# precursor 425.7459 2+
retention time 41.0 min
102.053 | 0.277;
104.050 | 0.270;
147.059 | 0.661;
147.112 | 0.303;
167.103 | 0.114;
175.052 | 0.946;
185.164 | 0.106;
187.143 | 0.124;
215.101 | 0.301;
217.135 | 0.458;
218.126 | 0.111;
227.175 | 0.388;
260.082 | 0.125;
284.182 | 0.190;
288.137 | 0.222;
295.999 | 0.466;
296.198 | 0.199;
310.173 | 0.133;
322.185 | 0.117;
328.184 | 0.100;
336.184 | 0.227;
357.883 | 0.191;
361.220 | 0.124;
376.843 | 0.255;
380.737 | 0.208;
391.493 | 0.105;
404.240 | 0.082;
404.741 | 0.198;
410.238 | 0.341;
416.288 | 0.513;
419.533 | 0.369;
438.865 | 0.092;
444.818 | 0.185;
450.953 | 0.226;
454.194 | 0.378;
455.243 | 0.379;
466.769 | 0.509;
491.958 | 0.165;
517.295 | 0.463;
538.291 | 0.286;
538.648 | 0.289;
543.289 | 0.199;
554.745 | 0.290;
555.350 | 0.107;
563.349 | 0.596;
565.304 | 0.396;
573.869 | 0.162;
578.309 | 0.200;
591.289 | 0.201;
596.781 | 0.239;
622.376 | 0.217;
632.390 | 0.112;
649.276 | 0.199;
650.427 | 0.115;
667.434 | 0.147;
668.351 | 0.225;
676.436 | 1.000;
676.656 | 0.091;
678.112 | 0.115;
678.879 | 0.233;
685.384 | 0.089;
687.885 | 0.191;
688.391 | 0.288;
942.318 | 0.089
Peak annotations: 147.112 [y1], 416.288 [y4], 563.349 [y5], 676.436 [y6], 175.052 [b1], 288.137 [b2], 591.289 [b5], 147.059 [a1]
Top hit: [+43.0058]-MIFVGIK (high, 90%)
Modifications: carbamylation on the N-terminus | Monoisotopic mass: 849.4782 Da | Precursor error: -1.2 ppm | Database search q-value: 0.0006 | Source protein: Cytochrome c (CYCS, P99999) | Position in protein: 81-87 | Observed mass: 849.477 Da | Stretches of unproven order: V4-G5

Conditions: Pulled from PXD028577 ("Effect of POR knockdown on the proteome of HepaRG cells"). Sample species: Homo sapiens. The digesting enzyme was trypsin. The instrument in this experiment was 6550 iFunnel Q-TOF LC/MS.